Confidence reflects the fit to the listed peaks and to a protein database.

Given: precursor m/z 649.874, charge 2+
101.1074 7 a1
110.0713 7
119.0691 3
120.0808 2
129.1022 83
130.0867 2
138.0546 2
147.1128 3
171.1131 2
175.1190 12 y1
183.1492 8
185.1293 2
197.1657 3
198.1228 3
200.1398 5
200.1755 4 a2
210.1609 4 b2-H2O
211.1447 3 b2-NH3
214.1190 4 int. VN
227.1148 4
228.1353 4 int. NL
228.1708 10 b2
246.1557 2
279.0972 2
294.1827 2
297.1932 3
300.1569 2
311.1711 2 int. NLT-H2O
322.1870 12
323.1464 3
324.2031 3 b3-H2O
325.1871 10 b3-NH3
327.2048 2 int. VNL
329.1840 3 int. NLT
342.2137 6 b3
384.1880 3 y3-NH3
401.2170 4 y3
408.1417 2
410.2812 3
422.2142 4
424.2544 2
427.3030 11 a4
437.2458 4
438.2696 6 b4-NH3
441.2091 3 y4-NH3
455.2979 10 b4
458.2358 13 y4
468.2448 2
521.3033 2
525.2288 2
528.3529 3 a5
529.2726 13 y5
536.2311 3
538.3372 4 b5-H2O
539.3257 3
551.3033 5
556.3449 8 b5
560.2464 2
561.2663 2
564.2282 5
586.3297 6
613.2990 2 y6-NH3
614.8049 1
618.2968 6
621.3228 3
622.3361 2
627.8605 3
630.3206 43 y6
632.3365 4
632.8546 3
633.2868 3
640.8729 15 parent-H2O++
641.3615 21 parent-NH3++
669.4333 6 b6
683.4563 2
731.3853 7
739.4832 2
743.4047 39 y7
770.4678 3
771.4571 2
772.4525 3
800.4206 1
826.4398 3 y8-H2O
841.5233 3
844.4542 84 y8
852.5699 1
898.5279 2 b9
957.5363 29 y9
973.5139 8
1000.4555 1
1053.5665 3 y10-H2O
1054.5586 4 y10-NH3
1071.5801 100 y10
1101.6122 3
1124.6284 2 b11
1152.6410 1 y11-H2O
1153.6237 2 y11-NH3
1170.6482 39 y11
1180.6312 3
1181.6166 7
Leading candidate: KVNLTITAGPER
Certainty: high
Molecular formula: C56H99N17O18
Calculated monoisotopic mass: 1297.7354 Da
Share of listed intensity explained: 67%
Cleavages seen: 10 of 11
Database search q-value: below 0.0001
Source protein: Uncharacterized protein (Amuc_1099, B2UR40)
Position in protein: 275-286
Precursor neutral mass: 1297.733 Da
Stretches of unproven order: P10-E11
Probable co-eluting peptide: KAKEILGWEAR/2 at m/z 650.87, with b2 200.1398, y2 246.1557, y5 618.2968, y6 731.3853, y8 973.5139, y9 1101.6122

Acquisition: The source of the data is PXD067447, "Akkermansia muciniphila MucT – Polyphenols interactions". Species sampled: Akkermansia muciniphila ATCC BAA-835. Sample conditions: strain: MucT (ATCC BAA-835); material: cells; medium: basal medium; treatment: vehicle control; time: 21 h. Digestion: trypsin. Acquired on Orbitrap Exploris 480 with HCD.